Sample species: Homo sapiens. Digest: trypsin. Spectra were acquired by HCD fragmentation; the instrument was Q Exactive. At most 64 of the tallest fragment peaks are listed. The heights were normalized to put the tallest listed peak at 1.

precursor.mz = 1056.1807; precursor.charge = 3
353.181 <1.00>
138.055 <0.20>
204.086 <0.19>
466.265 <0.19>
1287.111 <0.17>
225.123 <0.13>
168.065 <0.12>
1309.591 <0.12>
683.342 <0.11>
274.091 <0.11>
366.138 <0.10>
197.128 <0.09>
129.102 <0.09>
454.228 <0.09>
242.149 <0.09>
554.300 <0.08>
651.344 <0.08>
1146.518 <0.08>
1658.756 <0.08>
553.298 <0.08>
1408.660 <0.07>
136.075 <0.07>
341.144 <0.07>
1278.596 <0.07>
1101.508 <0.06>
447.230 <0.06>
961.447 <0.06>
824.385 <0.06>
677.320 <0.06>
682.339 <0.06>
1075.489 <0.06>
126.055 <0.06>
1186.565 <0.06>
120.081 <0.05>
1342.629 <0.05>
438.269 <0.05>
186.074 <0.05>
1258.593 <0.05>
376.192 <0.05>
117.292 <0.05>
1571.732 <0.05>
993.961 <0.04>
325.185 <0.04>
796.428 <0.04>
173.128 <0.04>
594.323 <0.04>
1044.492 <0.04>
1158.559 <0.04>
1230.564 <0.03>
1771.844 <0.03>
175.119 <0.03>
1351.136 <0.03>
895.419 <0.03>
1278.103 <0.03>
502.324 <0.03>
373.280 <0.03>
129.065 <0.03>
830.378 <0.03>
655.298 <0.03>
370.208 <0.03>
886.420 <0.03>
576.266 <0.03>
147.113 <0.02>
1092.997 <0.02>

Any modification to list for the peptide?
Yes, specifically cyclisation to pyroglutamate on the N-terminus.

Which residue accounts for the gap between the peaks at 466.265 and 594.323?
That is a gap of 128.058, so it matches glutamine (Q) (residue mass 128.059).

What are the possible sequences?
1. (-17.03)-QLQLQGGSGLNTGSALSYVYANHFTEAGGSR [confident, 99%]

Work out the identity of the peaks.
imm. F at 120.08; internal-AG at 129.07; imm. Y at 136.08; y1 at 175.12; a2 at 197.13; b2 at 225.12; internal-LQ at 242.15; a3 at 325.19; b3 at 353.18; internal-QLQ at 370.21; y4 at 376.19; a4 at 438.27; y5 at 447.23; b4 at 466.27; y6 at 576.27; b5 at 594.32; b6 at 651.34; y12^2 at 655.30; y7 at 677.32; y8 at 824.39; y16^2 at 886.42; y9 at 961.45; y19^2 at 993.96; y20^2 at 1044.49; y10 at 1075.49; y21-NH3^2 at 1093.00; y21^2 at 1101.51; y11 at 1146.52; y23^2 at 1186.57; y25^2 at 1258.59; y26-H2O^2 at 1278.10; y26-NH3^2 at 1278.60; y26^2 at 1287.11; y12 at 1309.59; y27-NH3^2 at 1342.63; y27^2 at 1351.14; y13 at 1408.66; y14 at 1571.73; y15 at 1658.76; y16 at 1771.84